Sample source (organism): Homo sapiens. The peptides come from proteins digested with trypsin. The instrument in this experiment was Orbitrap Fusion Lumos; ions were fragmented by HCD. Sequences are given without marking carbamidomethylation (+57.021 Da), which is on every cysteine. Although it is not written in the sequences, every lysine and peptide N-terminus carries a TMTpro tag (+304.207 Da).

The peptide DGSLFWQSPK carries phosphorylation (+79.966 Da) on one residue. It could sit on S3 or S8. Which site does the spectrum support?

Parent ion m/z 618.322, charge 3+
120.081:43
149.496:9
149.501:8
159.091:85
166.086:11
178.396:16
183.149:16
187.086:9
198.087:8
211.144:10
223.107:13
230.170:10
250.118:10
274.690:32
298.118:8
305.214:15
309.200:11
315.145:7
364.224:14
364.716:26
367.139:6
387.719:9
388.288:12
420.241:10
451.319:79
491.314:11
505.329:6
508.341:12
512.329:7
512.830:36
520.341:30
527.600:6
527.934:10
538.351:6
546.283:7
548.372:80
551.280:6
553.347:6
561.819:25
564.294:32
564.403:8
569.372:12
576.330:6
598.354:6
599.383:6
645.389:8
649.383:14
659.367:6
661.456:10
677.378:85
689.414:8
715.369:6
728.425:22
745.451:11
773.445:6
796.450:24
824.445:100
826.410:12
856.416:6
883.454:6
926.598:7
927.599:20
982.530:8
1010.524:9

The modified site is S8, giving DGSLFWQS[+79.9663]PK. Compatible with b3 at 564.294, b4 at 677.378 and b5 at 824.445: S8. Not compatible: S3.

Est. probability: 99%
Explained peaks: 824.45 b5; 677.38 b4; 159.09 imm. W; 548.37 y2; 451.32 y1; 120.08 imm. F; 564.29 b3; 274.69 y2^2+; 796.45 a5; 305.21 tag ion; 649.38 a4; 826.41 y4-NH3; 309.20 y3-H3PO4^2+; 745.45 y4-H3PO4; 420.24 b1; 1010.52 b6; 982.53 a6; 546.28 b3-H2O; 315.15 internal WQ; 715.37 y3; 659.37 b4-H2O